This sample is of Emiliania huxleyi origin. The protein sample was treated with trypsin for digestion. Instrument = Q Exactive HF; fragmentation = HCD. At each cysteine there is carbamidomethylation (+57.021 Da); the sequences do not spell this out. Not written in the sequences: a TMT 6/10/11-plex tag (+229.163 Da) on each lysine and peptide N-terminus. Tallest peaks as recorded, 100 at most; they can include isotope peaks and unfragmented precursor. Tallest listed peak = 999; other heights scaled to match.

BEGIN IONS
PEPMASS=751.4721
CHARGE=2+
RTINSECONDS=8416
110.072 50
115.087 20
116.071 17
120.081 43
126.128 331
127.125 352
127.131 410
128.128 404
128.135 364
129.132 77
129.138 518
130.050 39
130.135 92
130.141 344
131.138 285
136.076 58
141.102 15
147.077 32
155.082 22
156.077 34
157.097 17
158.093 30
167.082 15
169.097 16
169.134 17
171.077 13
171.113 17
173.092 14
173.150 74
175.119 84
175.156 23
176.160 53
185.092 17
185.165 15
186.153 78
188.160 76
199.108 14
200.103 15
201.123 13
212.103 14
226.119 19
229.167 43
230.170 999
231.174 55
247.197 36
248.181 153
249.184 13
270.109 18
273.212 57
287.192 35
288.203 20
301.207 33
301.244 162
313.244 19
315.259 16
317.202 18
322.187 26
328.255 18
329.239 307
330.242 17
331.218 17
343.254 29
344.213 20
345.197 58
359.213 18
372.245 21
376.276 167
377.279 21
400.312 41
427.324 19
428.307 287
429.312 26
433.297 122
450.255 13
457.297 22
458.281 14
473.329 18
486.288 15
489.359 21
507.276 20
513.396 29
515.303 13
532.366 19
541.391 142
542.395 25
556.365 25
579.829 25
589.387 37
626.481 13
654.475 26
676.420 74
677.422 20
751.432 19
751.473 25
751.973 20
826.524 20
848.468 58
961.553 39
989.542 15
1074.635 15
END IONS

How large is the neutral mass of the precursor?
The expression (m/z − 1.00728) × 2 evaluates to 1500.930 Da.

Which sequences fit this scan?
#1 VVIIGDSGVGK 98%

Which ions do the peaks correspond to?
230.170 intact tag | 129.138 reporter ion | 127.131 reporter ion | 128.128 reporter ion | 128.135 reporter ion | 127.125 reporter ion | 130.141 reporter ion | 126.128 reporter ion | 329.239 b1 | 428.307 b2 | 131.138 reporter ion | 376.276 y1 | 301.244 a1 | 541.391 b3 | 433.297 y2 | 130.135 reporter ion | 129.132 reporter ion | 676.420 y5 | 848.468 y7 | 231.174 intact tag+i | 400.312 a2 | 961.553 y8 | 589.387 y4 | 513.396 a3 | 654.475 b4 | 429.312 b2+i | 542.395 b3+i | 751.473 p(2+) | 377.279 y1+i | 751.973 p(2+)+i | 677.422 y5+i | 826.524 b6 | 532.366 y3 | 330.242 b1+i | 1074.635 y9 | 626.481 a4

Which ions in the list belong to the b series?
b1, b2, b3, b4 and b6.

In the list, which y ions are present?
y1, y2, y3, y4, y5, y7, y8 and y9.

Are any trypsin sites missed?
It has none.